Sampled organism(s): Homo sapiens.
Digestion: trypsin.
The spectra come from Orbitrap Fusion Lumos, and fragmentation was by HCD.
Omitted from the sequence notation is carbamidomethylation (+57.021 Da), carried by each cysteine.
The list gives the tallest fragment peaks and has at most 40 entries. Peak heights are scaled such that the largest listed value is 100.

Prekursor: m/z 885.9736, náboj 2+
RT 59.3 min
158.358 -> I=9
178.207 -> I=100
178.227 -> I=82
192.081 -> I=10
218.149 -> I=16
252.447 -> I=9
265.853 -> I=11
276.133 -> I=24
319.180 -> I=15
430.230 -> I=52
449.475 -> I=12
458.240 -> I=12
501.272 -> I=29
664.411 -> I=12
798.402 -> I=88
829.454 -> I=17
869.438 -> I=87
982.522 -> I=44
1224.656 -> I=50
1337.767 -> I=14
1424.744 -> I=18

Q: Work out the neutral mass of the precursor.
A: 1769.933 Da. Working: subtract the proton mass 1.00728 from the m/z, then multiply by 2.

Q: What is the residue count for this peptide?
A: It has 17 residues.

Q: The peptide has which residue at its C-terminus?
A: K (lysine).

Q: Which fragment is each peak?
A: 218.149 y2+; 430.230 y4+; 501.272 y5+; 798.402 y8+; 869.438 y9+; 982.522 y10+; 1224.656 y11+; 1337.767 y12+; 276.133 b3+

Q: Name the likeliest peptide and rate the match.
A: FAGASIK(gg)IAPAEAPDAK
Est. probability: 99%

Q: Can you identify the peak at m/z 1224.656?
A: The signal at m/z 1224.656 is annotated y11+: the last 11 residues (KIAPAEAPDAK), charge 1+.

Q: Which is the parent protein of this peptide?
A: Insulin-like growth factor 2 mRNA-binding protein 3 (IGF2BP3, O00425), residues 434 to 450.